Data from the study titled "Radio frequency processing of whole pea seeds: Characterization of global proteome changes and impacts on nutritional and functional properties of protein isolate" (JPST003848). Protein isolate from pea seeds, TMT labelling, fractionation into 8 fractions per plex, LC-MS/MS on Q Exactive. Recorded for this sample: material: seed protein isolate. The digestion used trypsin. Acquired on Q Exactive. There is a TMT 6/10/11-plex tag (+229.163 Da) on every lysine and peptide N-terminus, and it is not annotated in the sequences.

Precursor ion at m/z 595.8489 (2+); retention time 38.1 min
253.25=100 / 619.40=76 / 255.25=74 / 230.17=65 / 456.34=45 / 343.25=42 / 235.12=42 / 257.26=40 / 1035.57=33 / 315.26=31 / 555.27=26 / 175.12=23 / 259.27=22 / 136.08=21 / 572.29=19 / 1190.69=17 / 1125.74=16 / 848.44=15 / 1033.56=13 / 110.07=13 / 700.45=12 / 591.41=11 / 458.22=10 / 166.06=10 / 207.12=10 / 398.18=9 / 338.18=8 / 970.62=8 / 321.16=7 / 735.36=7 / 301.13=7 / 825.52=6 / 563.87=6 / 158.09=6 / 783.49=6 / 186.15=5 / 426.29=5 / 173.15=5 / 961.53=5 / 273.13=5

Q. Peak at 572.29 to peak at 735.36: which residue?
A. That is a gap of 163.07, so it matches tyrosine (Y) (residue mass 163.06).

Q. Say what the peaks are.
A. 175.12: y1, 338.18: y2, 572.29: y4, 735.36: y5, 848.44: y6, 343.25: b1, 456.34: b2, 619.40: b3, 158.09: y1-NH3, 321.16: y2-NH3, 458.22: y3-NH3, 555.27: y4-NH3, 315.26: a1, 591.41: a3, 1190.69: parent, 207.12: int(PH-CO), 235.12: int(PH), 273.13: int(HY-CO), 301.13: int(HY), 398.18: int(YPH), 110.07: imm. H, 136.08: imm. Y, 230.17: cleaved tag

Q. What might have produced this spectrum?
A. LLYPHYR - high

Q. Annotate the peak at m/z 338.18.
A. It is y2 at m/z 338.18: the last 2 residues (YR), charge 1+.